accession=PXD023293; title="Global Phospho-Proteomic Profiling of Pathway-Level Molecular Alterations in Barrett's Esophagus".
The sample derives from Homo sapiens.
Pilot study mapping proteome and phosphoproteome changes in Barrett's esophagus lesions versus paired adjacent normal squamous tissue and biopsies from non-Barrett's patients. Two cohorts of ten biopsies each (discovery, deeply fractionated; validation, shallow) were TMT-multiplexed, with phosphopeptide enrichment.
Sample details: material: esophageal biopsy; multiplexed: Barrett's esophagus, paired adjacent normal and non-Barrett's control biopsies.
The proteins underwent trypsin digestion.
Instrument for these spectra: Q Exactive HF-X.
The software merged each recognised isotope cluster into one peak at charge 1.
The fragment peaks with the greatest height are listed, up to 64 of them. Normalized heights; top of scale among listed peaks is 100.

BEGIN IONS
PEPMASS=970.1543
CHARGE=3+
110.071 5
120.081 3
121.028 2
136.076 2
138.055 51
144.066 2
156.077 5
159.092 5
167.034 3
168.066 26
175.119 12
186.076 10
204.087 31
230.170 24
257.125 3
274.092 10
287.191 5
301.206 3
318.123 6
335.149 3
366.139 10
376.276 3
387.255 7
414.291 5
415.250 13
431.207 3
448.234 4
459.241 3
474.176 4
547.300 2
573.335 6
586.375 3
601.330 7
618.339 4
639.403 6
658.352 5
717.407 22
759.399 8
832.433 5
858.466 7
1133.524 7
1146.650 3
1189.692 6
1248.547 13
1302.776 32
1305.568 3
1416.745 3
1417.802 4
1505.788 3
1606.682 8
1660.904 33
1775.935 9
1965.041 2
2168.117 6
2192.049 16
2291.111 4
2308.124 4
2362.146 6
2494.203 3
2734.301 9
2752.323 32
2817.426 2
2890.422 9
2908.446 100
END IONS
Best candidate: (tmt)-GQWGTVC(cam)DDGWDIK(tmt)DVAVLC(cam)R
Match probability: 99%
PTMs: a TMT 6/10/11-plex tag on the N-terminus, carbamidomethylation on C7, a TMT 6/10/11-plex tag on K14 and carbamidomethylation on C20
Chemical formula: C121[13C]8H200N32[15N]2O38S2
Error: -0.1 ppm
Explained intensity: 60%
Source protein: CD5 antigen-like (CD5L, O43866)
Residues: 43-63
Observed mass: 2907.441 Da
Order taken from the database: C7-D8
Identified fragments: imm. W = 159.092, y1 = 175.119, intact tag = 230.170, b1 = 287.191, y2-17 = 318.123, y2 = 335.149, a2 = 387.255, b2 = 415.250, y3-17 = 431.207, y3 = 448.234, y4 = 547.300, a3 = 573.335, internal DIK(tmt) = 586.375, b3 = 601.330, y5 = 618.339, b4 = 658.352, y6 = 717.407, b5 = 759.399, y7 = 832.433, b6 = 858.466, b8 = 1133.524, y8 = 1189.692, b9 = 1248.547, y9 = 1302.776, b10 = 1305.568, y10 = 1417.802, b12 = 1606.682, y12 = 1660.904, y13 = 1775.935, b15 = 2192.049, b16 = 2291.111, y18 = 2308.124, b17 = 2362.146, y19 = 2494.203, precursor = 2908.446